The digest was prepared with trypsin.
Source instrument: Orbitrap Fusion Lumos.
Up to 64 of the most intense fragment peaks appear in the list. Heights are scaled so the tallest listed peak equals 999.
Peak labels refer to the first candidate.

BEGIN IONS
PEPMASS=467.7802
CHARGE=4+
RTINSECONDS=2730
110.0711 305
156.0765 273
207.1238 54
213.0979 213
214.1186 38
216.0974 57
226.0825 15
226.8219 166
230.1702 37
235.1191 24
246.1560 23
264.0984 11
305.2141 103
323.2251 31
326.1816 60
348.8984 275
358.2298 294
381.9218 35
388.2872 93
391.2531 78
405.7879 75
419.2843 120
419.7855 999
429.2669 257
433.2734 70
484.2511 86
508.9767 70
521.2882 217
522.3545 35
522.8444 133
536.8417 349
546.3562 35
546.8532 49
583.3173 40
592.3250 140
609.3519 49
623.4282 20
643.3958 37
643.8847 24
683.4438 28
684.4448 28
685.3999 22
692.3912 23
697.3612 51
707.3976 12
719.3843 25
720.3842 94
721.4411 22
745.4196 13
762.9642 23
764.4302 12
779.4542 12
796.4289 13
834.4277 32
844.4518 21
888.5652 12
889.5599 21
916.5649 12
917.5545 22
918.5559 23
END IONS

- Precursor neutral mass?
  1867.092 Da, where the mass equals 4 times (m/z − 1.00728).

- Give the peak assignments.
  110.0711	imm(H)
156.0765	y1
207.1238	internal-PH-CO
213.0979	y2
214.1186	y4^2
235.1191	internal-PH
305.2141	cleaved tag
326.1816	y3
358.2298	b4^3
391.2531	b5^3
419.7855	b2^2
429.2669	b6^3
484.2511	y5
536.8417	b4^2
583.3173	y6
643.3958	b6^2
697.3612	y7
721.4411	b8^2
762.9642	b9-H2O^2
796.4289	y8

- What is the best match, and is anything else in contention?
  (tmtpro)-TK(tmtpro)PHVNVGTIGH 0.99

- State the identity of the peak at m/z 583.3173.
  m/z 583.3173 is assigned as y6, that is, the last 6 residues (VGTIGH), charge 1+.